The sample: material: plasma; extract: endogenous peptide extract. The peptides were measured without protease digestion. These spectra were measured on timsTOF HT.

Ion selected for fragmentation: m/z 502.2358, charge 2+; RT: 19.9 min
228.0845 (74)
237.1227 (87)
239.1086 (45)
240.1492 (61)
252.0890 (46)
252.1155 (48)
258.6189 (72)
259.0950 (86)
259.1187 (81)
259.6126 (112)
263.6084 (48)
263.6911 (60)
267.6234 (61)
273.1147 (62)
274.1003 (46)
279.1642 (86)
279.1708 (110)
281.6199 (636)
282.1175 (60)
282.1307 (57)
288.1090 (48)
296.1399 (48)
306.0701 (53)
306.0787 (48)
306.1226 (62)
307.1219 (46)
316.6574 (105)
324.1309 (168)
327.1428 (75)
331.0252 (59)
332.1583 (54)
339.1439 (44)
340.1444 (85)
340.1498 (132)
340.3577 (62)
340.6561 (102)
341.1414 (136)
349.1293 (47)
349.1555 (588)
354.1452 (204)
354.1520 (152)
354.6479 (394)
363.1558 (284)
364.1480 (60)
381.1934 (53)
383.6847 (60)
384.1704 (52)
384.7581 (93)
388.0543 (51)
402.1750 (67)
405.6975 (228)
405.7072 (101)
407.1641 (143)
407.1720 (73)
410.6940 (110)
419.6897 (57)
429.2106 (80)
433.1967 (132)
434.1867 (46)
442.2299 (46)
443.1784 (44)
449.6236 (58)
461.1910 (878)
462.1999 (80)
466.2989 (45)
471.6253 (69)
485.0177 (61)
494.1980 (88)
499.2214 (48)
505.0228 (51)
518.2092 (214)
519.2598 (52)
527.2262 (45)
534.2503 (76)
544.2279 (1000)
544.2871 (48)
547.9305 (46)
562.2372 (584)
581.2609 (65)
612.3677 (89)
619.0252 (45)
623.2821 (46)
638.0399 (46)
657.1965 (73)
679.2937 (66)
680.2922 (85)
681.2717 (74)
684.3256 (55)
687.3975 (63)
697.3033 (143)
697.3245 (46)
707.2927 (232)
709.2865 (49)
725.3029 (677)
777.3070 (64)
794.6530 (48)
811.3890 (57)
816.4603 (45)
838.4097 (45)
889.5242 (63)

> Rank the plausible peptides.
HGEHTYLF
Reliability: 0.95

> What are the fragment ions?
544.2279 b5-H2O; 461.1910 b4; 725.3029 b6; 281.6199 b5++; 562.2372 b5; 363.1558 b6++; 707.2927 b6-H2O; 354.1452 b6-H2O++; 324.1309 b3; 697.3033 a6; 433.1967 a4; 279.1708 y2; 410.6940 b7-H2O++; 402.1750 internal-HTY; 306.1226 b3-H2O; 419.6897 b7++; 384.1704 internal-HTY-H2O; 296.1399 a3; 442.2299 y3; 443.1784 b4-H2O

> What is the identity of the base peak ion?
Ion b5-H2O is the peak at m/z 544.2279: the first 5 residues (HGEHT), charge 1+ after loss of water.

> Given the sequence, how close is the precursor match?
Since the calculated m/z is 502.2352, the error works out to +1.1 ppm.